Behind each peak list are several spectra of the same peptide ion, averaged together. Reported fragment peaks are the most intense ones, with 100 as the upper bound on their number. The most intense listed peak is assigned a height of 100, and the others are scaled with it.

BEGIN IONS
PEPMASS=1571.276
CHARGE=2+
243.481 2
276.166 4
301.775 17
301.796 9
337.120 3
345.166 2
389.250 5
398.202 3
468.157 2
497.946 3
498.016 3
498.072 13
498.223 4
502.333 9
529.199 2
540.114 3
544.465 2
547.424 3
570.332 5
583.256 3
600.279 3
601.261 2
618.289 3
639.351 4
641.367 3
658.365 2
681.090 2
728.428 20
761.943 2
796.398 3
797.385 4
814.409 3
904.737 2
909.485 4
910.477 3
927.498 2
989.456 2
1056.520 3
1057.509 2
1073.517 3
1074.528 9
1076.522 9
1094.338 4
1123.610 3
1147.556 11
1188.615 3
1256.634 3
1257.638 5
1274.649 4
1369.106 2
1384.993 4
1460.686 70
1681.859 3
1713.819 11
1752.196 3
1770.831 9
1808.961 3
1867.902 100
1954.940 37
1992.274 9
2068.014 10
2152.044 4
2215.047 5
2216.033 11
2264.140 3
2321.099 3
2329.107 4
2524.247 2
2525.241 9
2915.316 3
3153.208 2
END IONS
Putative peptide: LATMSNPVLM[Oxidation]LSPGPGVPSEAGC[Carbamidomethyl]MPELLTR
ID confidence: 99%
PTMs: oxidation on M10 and carbamidomethylation on C23
Formula: C134H225N35O43S4
Monoisotopic mass: 3140.5378 Da
Intensity explained: 72%
Backbone bonds with an ion: 15 of 29
Species: Escherichia coli
Order not shown by the fragments: L1-N6, P7-V8, P15-V17, P18-E20, G22-M24, P25-E26, T29-R30
Ions assigned: 276.166 -> y2, 389.250 -> y3, 398.202 -> internal SNPV, 502.333 -> y4, 570.332 -> internal PVLM[Oxidation]L, 600.279 -> b6-H2O, 601.261 -> b6-NH3, 618.289 -> b6, 728.428 -> y6, 796.398 -> b8-H2O, 797.385 -> b8-NH3, 814.409 -> b8, 909.485 -> b9-H2O, 910.477 -> b9-H2O 13C, 927.498 -> b9, 1056.520 -> b10-H2O, 1057.509 -> b10-NH3, 1074.528 -> b10, 1076.522 -> y9, 1123.610 -> b11-CH4SO, 1147.556 -> y10, 1256.634 -> b12-H2O, 1257.638 -> b12-H2O 13C, 1274.649 -> b12, 1460.686 -> y13, 1681.859 -> b17, 1713.819 -> y16, 1770.831 -> y17, 1867.902 -> y18, 1954.940 -> y19, 2068.014 -> y20, 2215.047 -> y21, 2216.033 -> y21 13C, 2264.140 -> y22-CH4SO, 2524.247 -> y24

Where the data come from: The sample was obtained from Escherichia coli. Fragmentation mode: HCD.